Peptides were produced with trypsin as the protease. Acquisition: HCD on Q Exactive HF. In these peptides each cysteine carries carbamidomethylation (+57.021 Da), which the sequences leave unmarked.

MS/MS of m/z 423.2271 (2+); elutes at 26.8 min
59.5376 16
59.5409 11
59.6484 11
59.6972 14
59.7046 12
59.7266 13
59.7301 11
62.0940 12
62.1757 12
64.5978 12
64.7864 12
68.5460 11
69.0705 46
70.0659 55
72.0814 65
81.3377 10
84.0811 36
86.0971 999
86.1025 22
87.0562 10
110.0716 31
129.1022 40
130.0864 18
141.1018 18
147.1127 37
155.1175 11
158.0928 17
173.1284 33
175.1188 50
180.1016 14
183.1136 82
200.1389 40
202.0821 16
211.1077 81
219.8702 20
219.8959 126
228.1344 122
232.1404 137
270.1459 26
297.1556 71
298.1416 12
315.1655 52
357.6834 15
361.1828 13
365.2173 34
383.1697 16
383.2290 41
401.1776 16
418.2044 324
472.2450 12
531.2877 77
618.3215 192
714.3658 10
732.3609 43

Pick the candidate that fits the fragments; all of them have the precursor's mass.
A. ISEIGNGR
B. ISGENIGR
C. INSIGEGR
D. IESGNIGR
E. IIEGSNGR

Answer: C
The b and y ions that match come to 3 for A, 3 for B, 9 for C, 3 for D and 3 for E.

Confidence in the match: confident, 99%
Ions assigned: 86.0971: immonium L/I, 87.0562: immonium N, 158.0928: y1-NH3, 175.1188: y1, 200.1389: a2, 202.0821: int NS, 211.1077: b2-NH3, 228.1344: b2, 232.1404: y2, 297.1556: b3-H2O, 298.1416: b3-NH3, 315.1655: b3, 357.6834: y7-H2O 2+, 361.1828: y3, 401.1776: y4-NH3, 418.2044: y4, 531.2877: y5, 618.3215: y6, 732.3609: y7